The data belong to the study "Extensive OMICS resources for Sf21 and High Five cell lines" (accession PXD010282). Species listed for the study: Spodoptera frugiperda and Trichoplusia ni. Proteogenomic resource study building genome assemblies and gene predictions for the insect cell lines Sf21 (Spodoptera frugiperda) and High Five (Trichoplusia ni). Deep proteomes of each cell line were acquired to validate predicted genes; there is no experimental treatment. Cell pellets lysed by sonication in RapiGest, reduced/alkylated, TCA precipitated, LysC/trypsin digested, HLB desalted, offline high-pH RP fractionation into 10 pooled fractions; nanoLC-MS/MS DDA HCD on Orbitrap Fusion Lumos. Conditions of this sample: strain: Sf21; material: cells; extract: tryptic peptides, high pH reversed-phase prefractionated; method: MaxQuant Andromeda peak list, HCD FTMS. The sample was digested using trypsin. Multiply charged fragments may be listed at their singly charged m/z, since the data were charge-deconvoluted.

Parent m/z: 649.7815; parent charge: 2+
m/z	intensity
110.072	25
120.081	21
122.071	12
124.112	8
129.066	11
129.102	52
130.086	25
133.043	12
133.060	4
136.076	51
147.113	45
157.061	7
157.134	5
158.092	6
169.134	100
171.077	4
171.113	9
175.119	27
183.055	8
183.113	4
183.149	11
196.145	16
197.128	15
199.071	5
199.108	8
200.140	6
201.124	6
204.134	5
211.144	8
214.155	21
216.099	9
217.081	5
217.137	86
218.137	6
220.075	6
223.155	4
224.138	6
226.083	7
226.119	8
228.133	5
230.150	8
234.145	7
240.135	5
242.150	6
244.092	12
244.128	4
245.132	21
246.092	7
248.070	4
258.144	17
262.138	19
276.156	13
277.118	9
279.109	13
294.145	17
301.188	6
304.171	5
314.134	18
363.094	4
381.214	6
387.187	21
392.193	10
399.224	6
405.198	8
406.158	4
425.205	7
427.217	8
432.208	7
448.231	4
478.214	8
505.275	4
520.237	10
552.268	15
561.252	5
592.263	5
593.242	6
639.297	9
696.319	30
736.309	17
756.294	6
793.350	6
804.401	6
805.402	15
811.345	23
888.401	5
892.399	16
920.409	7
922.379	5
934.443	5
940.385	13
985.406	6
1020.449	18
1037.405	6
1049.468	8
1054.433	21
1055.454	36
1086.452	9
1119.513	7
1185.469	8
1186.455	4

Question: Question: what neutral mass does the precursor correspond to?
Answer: 1297.548 Da, found by subtracting 1.00728 from the m/z and multiplying the difference by 2.

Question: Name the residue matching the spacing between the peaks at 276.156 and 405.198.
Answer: The residue matching the gap of 129.042 is glutamate (E), residue mass 129.043.

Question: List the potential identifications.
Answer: IMNEDGSFEEK
Reliability: 99%
Runners-up: -

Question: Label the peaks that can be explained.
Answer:
147.11,y1
276.16,y2
405.20,y3
552.27,y4
639.30,y5
696.32,y6
811.35,y7
940.39,y8
1054.43,y9
1185.47,y10
593.24,y10²⁺
245.13,b2
129.10,y1-H2O
130.09,y1-NH3
258.14,y2-H2O
387.19,y3-H2O
922.38,y8-H2O
1037.41,y9-NH3
217.14,a2
406.16,internal-FEE
120.08,imm. F